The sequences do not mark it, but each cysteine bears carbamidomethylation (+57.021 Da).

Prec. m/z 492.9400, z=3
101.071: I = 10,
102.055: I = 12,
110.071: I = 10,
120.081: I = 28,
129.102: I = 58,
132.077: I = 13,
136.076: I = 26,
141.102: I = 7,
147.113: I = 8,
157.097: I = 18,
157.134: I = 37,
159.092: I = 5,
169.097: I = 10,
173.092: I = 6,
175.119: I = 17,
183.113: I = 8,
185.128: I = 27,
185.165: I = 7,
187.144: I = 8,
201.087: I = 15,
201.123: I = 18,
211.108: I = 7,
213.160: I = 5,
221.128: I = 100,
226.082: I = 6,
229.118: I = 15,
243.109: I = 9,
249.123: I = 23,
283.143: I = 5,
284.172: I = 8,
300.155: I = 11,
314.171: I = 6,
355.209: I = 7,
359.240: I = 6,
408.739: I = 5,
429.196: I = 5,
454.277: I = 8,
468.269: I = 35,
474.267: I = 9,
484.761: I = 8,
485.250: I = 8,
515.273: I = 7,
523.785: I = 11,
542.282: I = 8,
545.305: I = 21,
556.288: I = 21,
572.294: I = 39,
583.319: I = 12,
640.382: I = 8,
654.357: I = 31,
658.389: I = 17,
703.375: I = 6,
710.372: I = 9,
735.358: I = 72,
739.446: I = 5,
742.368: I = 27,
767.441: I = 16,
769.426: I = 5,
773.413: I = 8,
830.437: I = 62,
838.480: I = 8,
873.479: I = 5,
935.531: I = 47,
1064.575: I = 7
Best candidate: LAEVEPALAEVAHK (99%)
Mods: none
Molecular formula: C66H109N17O21
Calculated monoisotopic mass: 1475.7984 Da
Intensity explained: 35%
Fragment annotation:
102.06  imm. E
110.07  imm. H
129.10  y1-H2O
147.11  y1
157.13  a2
185.13  b2
284.17  y2
300.16  AEV internal
314.17  b3
355.21  y3
429.20  AEVE internal
454.28  y4
468.27  y9++
523.79  y10-H2O++
542.28  b5
583.32  y5
654.36  y6
710.37  b7
767.44  y7
838.48  y8
935.53  y9
1064.58  y10

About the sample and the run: Proteins were digested with trypsin. Fragmentation was carried out by HCD, with Orbitrap Exploris 480 as the instrument.